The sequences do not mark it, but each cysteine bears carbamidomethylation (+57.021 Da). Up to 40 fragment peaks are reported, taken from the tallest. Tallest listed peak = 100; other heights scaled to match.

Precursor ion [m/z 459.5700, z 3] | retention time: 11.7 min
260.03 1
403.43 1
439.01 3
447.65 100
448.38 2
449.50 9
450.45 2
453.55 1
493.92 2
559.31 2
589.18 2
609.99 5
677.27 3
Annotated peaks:
ion	m/z
y8-H2O 2+	449.50
y9 2+	493.92
y11 2+	609.99
Proposed sequence: GTTMAGIVRDEAR (confidence 0.90)
Mods: none
Monoisotopic mass: 1375.6878 Da
Error: +0.3 ppm
Share of listed intensity explained: 12%
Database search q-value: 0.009
Protein: 2-methyl-1,2-propanediol dehydrogenase (mpdB, A0A2P4RMC6)
Neutral mass: 1375.688 Da

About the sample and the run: The proteins had been digested by trypsin. The instrument in this experiment was LTQ Orbitrap. Low-resolution MS/MS; allow 0.5 m/z on fragment masses.